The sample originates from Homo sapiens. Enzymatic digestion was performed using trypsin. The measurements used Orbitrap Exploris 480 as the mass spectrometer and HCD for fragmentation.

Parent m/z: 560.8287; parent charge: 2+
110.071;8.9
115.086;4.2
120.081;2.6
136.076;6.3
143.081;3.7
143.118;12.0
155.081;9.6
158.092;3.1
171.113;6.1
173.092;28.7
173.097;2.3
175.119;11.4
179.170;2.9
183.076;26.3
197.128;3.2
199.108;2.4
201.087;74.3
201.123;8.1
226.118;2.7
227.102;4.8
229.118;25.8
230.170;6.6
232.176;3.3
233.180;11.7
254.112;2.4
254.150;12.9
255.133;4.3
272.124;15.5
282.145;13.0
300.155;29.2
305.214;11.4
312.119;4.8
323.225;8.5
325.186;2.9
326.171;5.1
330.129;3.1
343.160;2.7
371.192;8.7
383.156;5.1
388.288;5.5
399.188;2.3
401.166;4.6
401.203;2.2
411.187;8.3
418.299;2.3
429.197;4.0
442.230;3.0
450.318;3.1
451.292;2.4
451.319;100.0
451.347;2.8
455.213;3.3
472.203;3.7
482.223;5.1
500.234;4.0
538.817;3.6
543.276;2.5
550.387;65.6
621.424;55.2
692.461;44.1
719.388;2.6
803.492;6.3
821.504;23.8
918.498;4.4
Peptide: EAVEAAVK[TMTpro], 99%
Modifications: a TMTpro tag on K8
Calculated monoisotopic mass: 1119.6460 Da
Precursor mass error: -2.8 ppm
From protein: Nicotinamide N-methyltransferase (NNMT, P40261)
Taxon: Homo sapiens
Residues the ladder does not order: E1-A2
Fragment matches: 115.09: int AA-28; 143.08: int AA; 143.12: int AV-28; 171.11: int AV; 173.09: a2; 183.08: b2-18; 201.09: b2; 201.12: int VE-28; 229.12: int VE; 254.11: int EAA-18; 272.12: int EAA; 282.15: b3-18; 300.16: b3; 305.21: tag ion; 371.19: int AVEA; 401.20: a4; 411.19: b4-18; 429.20: b4; 451.32: y1; 482.22: b5-18; 500.23: b5; 550.39: y2; 621.42: y3; 692.46: y4; 803.49: y5-18; 821.50: y5